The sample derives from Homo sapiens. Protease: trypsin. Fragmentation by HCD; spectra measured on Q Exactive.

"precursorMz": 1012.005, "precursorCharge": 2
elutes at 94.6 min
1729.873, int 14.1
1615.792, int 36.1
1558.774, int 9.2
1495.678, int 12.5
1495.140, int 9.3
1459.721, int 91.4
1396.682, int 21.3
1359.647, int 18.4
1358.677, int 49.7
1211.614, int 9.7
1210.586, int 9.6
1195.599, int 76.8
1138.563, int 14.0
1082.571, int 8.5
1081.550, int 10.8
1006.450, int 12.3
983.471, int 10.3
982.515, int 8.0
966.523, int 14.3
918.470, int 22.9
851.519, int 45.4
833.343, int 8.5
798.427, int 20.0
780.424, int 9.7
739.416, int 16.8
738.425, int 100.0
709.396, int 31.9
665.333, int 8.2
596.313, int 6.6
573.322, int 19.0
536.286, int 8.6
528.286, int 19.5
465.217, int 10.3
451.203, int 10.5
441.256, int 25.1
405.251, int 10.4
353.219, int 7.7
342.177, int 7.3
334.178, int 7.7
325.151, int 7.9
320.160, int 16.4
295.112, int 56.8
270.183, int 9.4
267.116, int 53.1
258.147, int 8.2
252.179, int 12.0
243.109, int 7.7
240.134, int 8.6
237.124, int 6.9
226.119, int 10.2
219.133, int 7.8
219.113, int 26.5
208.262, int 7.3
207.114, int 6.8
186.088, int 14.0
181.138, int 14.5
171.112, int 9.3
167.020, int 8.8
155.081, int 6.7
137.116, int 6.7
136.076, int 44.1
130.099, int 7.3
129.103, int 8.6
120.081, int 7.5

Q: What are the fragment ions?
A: 181.138 (y1), 441.256 (y3), 528.286 (y4), 738.425 (y6), 851.519 (y7), 966.523 (y8), 1081.550 (y9), 1138.563 (y10), 1195.599 (y11), 1358.677 (y12), 1459.721 (y13), 1558.774 (y14), 1615.792 (y15), 295.112 (b2), 465.217 (b4), 665.333 (b6), 267.116 (a2), 171.112 (IG internal), 240.134 (GVT-18 internal), 258.147 (GVT internal), 270.183 (IGV internal), 136.076 (Imm-Y)

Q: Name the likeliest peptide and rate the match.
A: YMIGVTYGGDDIPLSPYR[Label:13C(6)]
Probability: 0.99

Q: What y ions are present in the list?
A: y1, y3, y4, y6, y7, y8, y9, y10, y11, y12, y13, y14 and y15.